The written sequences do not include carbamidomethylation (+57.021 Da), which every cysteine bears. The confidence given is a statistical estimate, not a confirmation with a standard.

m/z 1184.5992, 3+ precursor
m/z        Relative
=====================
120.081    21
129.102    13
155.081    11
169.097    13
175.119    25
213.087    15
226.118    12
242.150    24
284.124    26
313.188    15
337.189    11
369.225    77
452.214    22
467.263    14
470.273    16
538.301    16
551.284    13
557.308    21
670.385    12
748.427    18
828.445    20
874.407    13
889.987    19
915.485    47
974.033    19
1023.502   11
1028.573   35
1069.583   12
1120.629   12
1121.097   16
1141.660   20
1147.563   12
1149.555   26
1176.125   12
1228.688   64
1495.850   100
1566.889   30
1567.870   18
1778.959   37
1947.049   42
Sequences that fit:
* AVAAATASGAGSSSASEASAPAPDAPGISLLSSALSTPPR - 90%
Modified residues: none | Monoisotopic mass: 3550.7751 Da | Backbone bonds with an ion: 15 of 39 | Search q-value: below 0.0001 | Protein's organism: Toxoplasma gondii | Order not fixed by the main ion series: A1-A3, A5-A20, P21-A22, P23-D24, P26-I28, S32-A34
Fragment matches: 1495.85 y15; 369.23 y3; 1228.69 y12; 915.49 y9; 1947.05 y20; 1778.96 y18; 1028.57 y10; 1566.89 y16; 284.12 APD internal; 175.12 y1; 242.15 b3; 452.21 PAPDA internal; 557.31 y5; 1141.66 y11; 974.03 y20 2+; 889.99 y18 2+; 748.43 y15 2+; 470.27 y4; 538.30 b7-H2O; 213.09 PD internal; 313.19 b4; 467.26 b6-H2O; 169.10 AP internal; 551.28 PDAPGI internal; 226.12 APG internal; 670.39 y6; 337.19 APAP internal; 155.08 PG internal

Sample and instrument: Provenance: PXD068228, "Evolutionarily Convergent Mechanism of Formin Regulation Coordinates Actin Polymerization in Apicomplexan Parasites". The sample under study is from Toxoplasma gondii ME49. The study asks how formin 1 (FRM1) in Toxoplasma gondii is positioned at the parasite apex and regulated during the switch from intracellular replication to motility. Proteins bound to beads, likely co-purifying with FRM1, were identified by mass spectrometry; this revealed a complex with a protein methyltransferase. The sample: strain: ME49; extract: in-gel tryptic digest. The proteins were cleaved with trypsin. Tandem mass spectra were obtained on Orbitrap Eclipse.